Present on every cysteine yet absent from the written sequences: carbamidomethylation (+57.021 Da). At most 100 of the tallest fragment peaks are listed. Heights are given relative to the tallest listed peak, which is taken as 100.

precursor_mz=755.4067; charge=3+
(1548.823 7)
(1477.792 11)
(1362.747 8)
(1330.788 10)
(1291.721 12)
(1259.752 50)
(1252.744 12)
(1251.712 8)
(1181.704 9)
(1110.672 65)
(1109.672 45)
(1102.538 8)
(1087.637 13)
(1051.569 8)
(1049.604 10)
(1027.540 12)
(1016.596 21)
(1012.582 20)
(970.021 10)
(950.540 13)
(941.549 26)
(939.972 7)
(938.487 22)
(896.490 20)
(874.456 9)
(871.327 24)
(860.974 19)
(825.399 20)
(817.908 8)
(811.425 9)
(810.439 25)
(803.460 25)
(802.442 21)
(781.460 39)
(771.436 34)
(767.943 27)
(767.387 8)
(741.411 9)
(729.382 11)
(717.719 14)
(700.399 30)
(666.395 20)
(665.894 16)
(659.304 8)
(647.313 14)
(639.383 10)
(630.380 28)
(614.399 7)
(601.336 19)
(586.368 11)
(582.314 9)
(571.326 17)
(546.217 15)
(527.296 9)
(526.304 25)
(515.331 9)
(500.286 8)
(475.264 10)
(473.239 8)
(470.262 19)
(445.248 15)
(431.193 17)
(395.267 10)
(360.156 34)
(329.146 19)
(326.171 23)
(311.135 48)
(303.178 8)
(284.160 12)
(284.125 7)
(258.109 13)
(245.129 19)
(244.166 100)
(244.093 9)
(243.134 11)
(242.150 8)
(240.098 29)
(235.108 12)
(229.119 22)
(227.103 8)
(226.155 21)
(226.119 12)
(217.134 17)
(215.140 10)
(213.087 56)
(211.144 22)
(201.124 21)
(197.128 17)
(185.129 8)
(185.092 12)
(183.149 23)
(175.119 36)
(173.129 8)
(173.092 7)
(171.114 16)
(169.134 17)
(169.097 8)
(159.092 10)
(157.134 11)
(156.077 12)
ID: LPDFADAGFAPLVQRPVPEPK (confidence 99%)
PTMs: none
Monoisotopic mass: 2263.2001 Da
Share of listed intensity explained: 33%
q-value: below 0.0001
Taxon: Myxococcus xanthus
Precursor neutral mass: 2263.198 Da
Annotated peaks: y2 at 244.166; y11 at 1259.752; internal PDF at 360.156; y11(2+) at 630.380; y14(2+) at 767.943; y15(2+) at 803.460; a2 at 183.149; b3 at 326.171; b2 at 211.144; y2-H2O at 226.155; y17(2+) at 896.490; y12(2+)+i at 666.395; y4 at 470.262; y16(2+) at 860.974; internal PDFA at 431.193; y12(2+) at 665.894; a4 at 445.248; internal PDFAD at 546.217; y8 at 950.540; internal ADA at 258.109; y19(2+) at 1027.540; y12 at 1330.788; y9 at 1049.604; y18(2+) at 970.021; internal DAG at 244.093; b4 at 473.239; b6 at 659.304

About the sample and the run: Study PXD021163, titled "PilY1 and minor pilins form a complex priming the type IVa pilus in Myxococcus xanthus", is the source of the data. This sample is of Myxococcus xanthus DK 1622 origin. Recorded for this sample: strain: DK1622 derivative. The proteins had been digested by trypsin. What were the spectra measured on? Q Exactive.